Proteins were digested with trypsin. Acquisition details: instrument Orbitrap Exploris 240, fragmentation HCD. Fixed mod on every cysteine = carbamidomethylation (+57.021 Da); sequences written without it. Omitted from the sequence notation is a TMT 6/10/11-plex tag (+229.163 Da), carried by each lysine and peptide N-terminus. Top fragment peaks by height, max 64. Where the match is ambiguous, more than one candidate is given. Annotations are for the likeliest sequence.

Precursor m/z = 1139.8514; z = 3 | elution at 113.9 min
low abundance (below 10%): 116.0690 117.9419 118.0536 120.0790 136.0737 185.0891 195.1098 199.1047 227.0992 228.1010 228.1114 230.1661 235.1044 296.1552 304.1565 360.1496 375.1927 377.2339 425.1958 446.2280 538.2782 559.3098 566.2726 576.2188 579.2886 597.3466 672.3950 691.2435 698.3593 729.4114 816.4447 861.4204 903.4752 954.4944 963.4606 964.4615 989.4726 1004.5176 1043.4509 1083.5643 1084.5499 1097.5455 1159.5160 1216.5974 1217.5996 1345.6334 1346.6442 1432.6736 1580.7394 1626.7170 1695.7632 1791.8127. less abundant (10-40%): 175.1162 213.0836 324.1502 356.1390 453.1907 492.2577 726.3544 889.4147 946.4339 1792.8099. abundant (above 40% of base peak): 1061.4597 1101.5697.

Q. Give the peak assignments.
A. 175.1162 y1 | 304.1565 y2 | 375.1927 y3 | 446.2280 y4 | 559.3098 y5 | 672.3950 y6 | 729.4114 y7 | 816.4447 y8 | 903.4752 y9 | 1004.5176 y10 | 1101.5697 y11 | 1216.5974 y12 | 1345.6334 y13 | 1432.6736 y14 | 1791.8127 y17 | 377.2339 b1 | 492.2577 b2 | 579.2886 b3 | 726.3544 b4 | 889.4147 b5 | 946.4339 b6 | 1061.4597 b7 | 1626.7170 b12 | 1083.5643 y11-H2O | 1084.5499 y11-NH3 | 1043.4509 b7-H2O | 698.3593 a4 | 861.4204 a5 | 185.0891 DP-CO internal | 195.1098 PP internal | 199.1047 PT internal | 213.0836 DP internal | 227.0992 PE internal | 235.1044 SF internal | 324.1502 PPE internal | 356.1390 PEE internal | 360.1496 PDF internal | 453.1907 PPEE internal | 566.2726 PPEEL internal | 576.2188 PDFSE internal | 691.2435 PDFSED internal | 120.0790 immonium F | 136.0737 immonium Y | 230.1661 tag ion | 1217.5996 y12+i | 1346.6442 y13+i | 1792.8099 y17+i

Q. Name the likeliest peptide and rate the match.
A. FN[+0.9840]SFYGDPPEELPDFSEDPTSSGLLAAER (99%)

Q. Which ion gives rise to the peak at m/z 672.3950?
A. At m/z 672.3950 the ion is y6, which denotes the last 6 residues (LLAAER), charge 1+.

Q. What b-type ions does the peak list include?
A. b1, b2, b3, b4, b5, b6, b7 and b12.

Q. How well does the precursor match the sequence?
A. The m/z should be 1139.8664 in theory, so the error is -13.2 ppm.

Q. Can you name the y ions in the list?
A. y1, y2, y3, y4, y5, y6, y7, y8, y9, y10, y11, y12, y13, y14 and y17.